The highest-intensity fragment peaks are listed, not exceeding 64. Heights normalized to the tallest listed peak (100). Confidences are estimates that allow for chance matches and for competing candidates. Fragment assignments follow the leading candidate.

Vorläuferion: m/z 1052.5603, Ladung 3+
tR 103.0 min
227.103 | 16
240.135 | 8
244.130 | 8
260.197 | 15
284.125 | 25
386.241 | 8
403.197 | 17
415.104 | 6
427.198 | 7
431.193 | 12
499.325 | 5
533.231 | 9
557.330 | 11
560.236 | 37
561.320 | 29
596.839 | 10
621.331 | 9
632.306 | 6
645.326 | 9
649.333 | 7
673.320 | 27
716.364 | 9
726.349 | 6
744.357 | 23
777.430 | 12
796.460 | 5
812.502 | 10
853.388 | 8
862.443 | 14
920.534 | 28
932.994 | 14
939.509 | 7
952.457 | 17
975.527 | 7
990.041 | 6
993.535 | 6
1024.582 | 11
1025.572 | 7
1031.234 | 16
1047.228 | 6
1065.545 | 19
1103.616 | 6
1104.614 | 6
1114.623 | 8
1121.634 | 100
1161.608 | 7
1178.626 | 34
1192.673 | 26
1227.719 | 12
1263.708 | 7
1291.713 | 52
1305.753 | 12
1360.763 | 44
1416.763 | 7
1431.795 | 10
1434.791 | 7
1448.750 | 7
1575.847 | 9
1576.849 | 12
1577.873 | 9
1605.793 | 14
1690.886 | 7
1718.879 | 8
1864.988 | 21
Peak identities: internal PE at 227.10, y2 at 260.20, internal PEG at 284.13, b8^2 at 427.20, internal PEGF at 431.19, b5-17 at 533.23, y5 at 557.33, internal PEGFE at 560.24, y10^2 at 561.32, y11^2 at 596.84, a6 at 621.33, b6-17 at 632.31, b6 at 649.33, internal PEGFEL at 673.32, y7 at 812.50, b8 at 853.39, y17^2 at 932.99, b9 at 952.46, y9 at 1024.58, parent-64^3 at 1031.23, b10 at 1065.55, y10-18 at 1103.62, y10-17 at 1104.61, b11-64 at 1114.62, y10 at 1121.63, b11-17 at 1161.61, b11 at 1178.63, y11 at 1192.67, b12-64 at 1227.72, a12 at 1263.71, b12 at 1291.71, y12 at 1305.75, y13 at 1434.79, b27^2 at 1448.75, y17 at 1864.99
Best hit: KGDLNVGM[+15.9949]VLILPEGFELAPPDRVPAEIK with a sodium ion in place of a proton (+21.982 Da); the site is not settled
Est. probability: 0.90
Observed mass: 3154.659 Da

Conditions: The material is from Chlamydomonas reinhardtii. Digested with trypsin. Recorded on Orbitrap Exploris 480.